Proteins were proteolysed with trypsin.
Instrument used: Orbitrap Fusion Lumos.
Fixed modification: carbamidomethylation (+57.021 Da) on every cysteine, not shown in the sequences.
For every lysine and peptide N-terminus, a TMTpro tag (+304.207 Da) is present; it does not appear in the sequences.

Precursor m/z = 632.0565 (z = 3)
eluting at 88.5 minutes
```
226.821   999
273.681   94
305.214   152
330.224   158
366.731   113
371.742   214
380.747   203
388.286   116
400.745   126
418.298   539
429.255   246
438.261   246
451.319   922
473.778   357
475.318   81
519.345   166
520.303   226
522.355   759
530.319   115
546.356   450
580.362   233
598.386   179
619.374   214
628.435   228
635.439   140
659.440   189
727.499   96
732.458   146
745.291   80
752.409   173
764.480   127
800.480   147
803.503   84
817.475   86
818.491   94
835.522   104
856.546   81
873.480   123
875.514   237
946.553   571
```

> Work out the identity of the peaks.
y1 = 451.319; y2 = 522.355; y3 = 635.439; y4 = 764.480; y5 = 835.522; b1 = 418.298; b2 = 546.356; b3 = 659.440; b5 = 875.514; b6 = 946.553; y5-NH3 = 818.491; whole tag = 305.214

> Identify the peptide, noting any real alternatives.
1) IQLTDAIAELAK, probability 0.99

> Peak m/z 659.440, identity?
The ion at m/z 659.440 is b3, corresponding to the first 3 residues (IQL), charge 1+.